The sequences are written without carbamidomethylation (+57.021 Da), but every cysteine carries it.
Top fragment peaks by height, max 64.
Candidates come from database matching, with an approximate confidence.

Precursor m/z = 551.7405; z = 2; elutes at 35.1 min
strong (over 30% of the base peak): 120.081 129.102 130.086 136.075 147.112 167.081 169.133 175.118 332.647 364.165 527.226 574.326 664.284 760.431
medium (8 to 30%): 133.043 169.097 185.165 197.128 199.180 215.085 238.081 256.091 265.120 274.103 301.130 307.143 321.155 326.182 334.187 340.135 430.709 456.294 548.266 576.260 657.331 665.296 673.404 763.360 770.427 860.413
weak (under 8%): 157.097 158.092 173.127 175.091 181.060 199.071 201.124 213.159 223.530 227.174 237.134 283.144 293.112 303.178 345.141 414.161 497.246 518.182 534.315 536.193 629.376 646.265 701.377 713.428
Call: [Gln->pyro-Glu]-QMPVHYGCK (0.99)
PTMs: cyclisation to pyroglutamate on the N-terminus; Molecular formula: C48H71N13O13S2; Calculated mass: 1101.4736 Da; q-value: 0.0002; From protein: 2-oxoisovalerate dehydrogenase subunit alpha, mitochondrial (Bckdha, P50136)
Fragment ions:
129.102: y1-18
130.086: y1-17
133.043: immonium C(cam)
136.075: immonium Y
147.112: y1
215.085: a2
307.143: y2
332.647: y5^2
334.187: internal PVH
340.135: b3
364.165: y3
430.709: y7^2
518.182: internal HYGC
527.226: y4
548.266: a5
576.260: b5
664.284: y5
763.360: y6
860.413: y7

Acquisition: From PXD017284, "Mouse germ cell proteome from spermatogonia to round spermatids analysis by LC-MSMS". The sample was obtained from Mus musculus. Peptides were generated by digestion with trypsin. MS/MS on Q Exactive HF, fragmentation by HCD.